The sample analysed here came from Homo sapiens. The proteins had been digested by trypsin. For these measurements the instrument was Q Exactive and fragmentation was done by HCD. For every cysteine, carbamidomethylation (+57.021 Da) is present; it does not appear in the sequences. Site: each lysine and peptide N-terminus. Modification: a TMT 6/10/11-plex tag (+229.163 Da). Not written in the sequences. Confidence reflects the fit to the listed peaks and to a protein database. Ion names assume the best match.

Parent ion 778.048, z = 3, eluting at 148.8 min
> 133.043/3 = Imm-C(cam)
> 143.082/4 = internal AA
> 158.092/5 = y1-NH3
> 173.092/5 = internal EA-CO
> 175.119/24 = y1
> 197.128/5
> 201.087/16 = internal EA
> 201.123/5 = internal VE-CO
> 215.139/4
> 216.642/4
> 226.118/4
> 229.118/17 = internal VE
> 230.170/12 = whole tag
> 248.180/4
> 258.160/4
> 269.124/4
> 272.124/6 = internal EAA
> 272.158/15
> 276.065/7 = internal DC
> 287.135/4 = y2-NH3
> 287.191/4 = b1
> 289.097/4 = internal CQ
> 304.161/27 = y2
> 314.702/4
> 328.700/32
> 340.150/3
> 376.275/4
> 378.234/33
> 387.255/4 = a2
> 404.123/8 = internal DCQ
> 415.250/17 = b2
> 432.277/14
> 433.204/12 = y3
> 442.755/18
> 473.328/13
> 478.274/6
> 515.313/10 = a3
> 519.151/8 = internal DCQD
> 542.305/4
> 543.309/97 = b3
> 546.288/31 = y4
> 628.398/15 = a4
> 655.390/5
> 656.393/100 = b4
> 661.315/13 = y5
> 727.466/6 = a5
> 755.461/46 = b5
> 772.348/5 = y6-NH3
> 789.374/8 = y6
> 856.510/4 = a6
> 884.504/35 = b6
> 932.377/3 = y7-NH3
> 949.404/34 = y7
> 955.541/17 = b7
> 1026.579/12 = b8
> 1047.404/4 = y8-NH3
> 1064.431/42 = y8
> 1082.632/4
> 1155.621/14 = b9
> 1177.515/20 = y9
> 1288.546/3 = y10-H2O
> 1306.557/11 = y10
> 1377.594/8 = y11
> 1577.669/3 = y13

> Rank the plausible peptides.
{"GQQLVEAAEIDCQDLEER": "firm"}